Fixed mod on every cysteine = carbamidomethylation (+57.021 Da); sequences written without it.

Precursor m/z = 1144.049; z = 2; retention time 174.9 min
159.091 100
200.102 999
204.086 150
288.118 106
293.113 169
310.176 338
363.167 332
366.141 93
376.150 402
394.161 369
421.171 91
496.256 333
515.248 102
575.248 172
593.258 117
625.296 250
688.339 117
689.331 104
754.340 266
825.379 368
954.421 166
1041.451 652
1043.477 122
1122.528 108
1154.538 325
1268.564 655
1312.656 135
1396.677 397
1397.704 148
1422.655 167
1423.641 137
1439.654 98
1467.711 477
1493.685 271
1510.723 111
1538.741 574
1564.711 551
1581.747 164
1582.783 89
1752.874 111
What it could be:
- AQYETIAAK[+43.0058]NISEAEEWYK (0.99)
Mods: carbamylation on K9
Source protein: Desmin (DES, P17661)
Location: 279-297
Protein's organism: Homo sapiens
Neutral mass: 2286.083 Da
Order not shown by the fragments: A1-Q2, E4-T5, A8-K9, Y18-K19
Fragment matches:
m/z 159.091: immonium W
m/z 200.102: b2
m/z 288.118: internal SEA
m/z 293.113: internal YE
m/z 310.176: y2
m/z 363.167: b3
m/z 376.150: internal YET-H2O
m/z 394.161: internal YET
m/z 421.171: internal QYE
m/z 496.256: y3
m/z 575.248: b5-H2O
m/z 593.258: b5
m/z 625.296: y4
m/z 688.339: b6-H2O
m/z 754.340: y5
m/z 825.379: y6
m/z 954.421: y7
m/z 1041.451: y8
m/z 1154.538: y9
m/z 1268.564: y10
m/z 1422.655: y11-NH3
m/z 1493.685: y12-NH3
m/z 1510.723: y12
m/z 1564.711: y13-NH3
m/z 1581.747: y13

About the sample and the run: Sampled organism(s): Homo sapiens. Experimental condition: material: saphenous vein tissue; clinical group: normal saphenous vein; extract: 4 M guanidine hydrochloride extract. Proteolysis was carried out with trypsin. Fragmentation type: HCD.